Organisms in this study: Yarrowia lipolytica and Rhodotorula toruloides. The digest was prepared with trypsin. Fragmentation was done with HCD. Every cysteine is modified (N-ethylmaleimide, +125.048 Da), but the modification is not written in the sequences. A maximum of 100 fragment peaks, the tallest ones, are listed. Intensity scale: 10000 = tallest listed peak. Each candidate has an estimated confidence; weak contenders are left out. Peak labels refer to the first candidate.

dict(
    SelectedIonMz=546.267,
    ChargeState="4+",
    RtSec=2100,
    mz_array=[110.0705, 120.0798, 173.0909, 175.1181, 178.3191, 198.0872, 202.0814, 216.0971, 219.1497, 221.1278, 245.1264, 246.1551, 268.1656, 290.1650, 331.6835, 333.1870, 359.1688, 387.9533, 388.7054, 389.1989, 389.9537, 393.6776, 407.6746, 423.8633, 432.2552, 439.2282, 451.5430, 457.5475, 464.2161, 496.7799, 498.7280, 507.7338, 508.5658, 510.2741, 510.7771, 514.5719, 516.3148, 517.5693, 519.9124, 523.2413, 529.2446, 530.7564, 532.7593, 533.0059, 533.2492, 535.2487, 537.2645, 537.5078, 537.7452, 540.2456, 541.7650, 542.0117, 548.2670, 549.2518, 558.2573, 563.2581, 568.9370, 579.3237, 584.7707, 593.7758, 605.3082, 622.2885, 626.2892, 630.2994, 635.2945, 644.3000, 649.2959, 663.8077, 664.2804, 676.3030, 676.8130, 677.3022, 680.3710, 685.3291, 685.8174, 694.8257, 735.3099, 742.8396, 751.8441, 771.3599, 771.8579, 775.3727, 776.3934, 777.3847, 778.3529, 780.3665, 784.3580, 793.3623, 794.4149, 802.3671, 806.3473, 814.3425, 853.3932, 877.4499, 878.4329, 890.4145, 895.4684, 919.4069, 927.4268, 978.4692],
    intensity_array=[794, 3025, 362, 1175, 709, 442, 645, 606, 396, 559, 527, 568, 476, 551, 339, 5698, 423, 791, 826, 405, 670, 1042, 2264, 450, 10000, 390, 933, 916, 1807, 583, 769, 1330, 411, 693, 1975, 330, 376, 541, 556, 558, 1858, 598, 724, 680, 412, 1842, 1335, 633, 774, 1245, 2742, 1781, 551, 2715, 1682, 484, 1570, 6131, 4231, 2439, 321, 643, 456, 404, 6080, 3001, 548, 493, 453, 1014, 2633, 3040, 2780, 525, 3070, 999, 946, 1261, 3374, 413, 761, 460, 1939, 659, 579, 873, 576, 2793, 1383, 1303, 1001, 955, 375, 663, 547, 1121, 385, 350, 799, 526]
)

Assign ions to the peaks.
y1 +R at 175.1181 | y2 +A at 246.1551 | y3 +S at 333.1870 | y4 +V at 432.2552 | y5 +F at 579.3237 | y5^2 at 290.1650 | y6 +T at 680.3710 | y7 +N at 794.4149 | y8 +T at 895.4684 | b3 +RSD at 359.1688 | b8 at 814.3425 | b8^2 at 407.6746 | b9 +L at 927.4268 | b9^2 at 464.2161 | b10^2 +S at 507.7338 | b11^2 +T at 558.2573 | b12^2 +A at 593.7758 | b13^2 +T at 644.3000 | b14^2 +T at 694.8257 | b15^2 +N at 751.8441 | b16^2 +T at 802.3671 | b16^3 at 535.2487 | y6-H2O^2 at 331.6835 | y7-NH3 at 777.3847 | y7-H2O^2 at 388.7054 | y7-NH3^2 at 389.1989 | y8-H2O at 877.4499 | y8-NH3 at 878.4329 | y8-H2O^2 at 439.2282 | b10-H2O^2 at 498.7280 | b11-H2O^2 at 549.2518 | b12-H2O^2 at 584.7707 | b13-H2O^2 at 635.2945 | b14-H2O^2 at 685.8174 | b15-H2O^2 at 742.8396 | b16-H2O^2 at 793.3623 | precursor-H2O^4 at 541.7650 | precursor-NH3^4 at 542.0117 | TA internal at 173.0909 | TN-H2O internal at 198.0872 | TN internal at 216.0971 | immonium H at 110.0705 | immonium F at 120.0798

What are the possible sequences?
RSDSGSSHLSTATTNTFVSAR
Conf.: 99%